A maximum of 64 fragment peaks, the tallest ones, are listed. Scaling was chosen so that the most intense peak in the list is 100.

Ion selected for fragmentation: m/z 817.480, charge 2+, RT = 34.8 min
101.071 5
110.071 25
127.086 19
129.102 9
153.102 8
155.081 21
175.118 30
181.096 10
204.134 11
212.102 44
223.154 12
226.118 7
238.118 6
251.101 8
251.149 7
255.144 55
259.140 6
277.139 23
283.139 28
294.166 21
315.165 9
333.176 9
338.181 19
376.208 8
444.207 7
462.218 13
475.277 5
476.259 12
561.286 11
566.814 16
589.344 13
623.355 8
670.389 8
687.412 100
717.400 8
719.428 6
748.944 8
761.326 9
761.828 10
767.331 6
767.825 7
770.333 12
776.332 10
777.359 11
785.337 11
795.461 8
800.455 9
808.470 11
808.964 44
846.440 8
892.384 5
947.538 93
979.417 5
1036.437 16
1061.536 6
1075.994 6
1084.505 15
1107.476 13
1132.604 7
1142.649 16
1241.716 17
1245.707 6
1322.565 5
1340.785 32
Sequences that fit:
- HRVVGAVIDQGLITR | firm
Formula: C71H124N24O20
Calculated monoisotopic mass: 1632.9424 Da
From protein: Uncharacterized protein C11orf98 (C11orf98, E9PRG8)
Residues: 34-48
Stretches of unproven order: G5-V7, I8-D9, Q10-G11, I13-T14
What each peak is: 101.071 is immonium Q; 110.071 is immonium H; 175.118 is y1; 259.140 is y2-NH3; 277.139 is b2-NH3; 294.166 is b2; 376.208 is b3-NH3; 475.277 is b4-NH3; 566.814 is b11²⁺; 623.355 is b12²⁺; 670.389 is y6-NH3; 687.412 is y6; 719.428 is b7; 748.944 is y14²⁺; 808.470 is parent-H2O²⁺; 808.964 is parent-NH3²⁺; 947.538 is b9; 1142.649 is y11; 1241.716 is y12; 1245.707 is b12; 1340.785 is y13

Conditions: In terms of species, the sample is from Homo sapiens. Protease for the digest: trypsin. Fragmented by HCD.